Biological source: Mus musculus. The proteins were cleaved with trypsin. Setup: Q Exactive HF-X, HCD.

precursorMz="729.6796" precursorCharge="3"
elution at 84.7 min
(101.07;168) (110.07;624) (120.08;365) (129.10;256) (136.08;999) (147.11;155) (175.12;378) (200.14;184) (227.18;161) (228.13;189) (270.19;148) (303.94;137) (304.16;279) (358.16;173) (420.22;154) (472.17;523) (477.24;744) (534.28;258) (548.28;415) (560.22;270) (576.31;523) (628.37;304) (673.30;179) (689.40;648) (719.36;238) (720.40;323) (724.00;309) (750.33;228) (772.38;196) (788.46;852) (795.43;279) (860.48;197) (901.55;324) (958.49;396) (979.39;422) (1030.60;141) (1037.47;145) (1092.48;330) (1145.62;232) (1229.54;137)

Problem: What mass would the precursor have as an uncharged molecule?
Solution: (m/z − 1.00728) × 3 = 2186.017 Da.

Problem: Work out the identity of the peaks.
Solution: 175.12 (y1 +R), 304.16 (y2 +E), 750.33 (y5 +WME), 979.39 (y7 +ND), 1092.48 (y8 +L), 1229.54 (y9 +H), 270.19 (b2 +RI), 795.43 (b6), 958.49 (b7 +Y), 548.28 (b8++ +H), 719.36 (b11++ +LND), 724.00 (parent-NH3+++), 101.07 (imm Q), 110.07 (imm H), 136.08 (imm Y)

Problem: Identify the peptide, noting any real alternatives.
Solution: RIPWQNYHLNDWMEER (prob. 99%)

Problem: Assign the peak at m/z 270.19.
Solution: m/z 270.19 corresponds to b2, i.e. the first 2 residues (RI), charge 1+.

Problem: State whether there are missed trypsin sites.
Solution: 1 found, after R1.

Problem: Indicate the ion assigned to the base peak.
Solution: You are looking at imm Y at m/z 136.08, which corresponds to the immonium ion of tyrosine.

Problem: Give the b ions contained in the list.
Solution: b2, b6, b7, b8 and b11.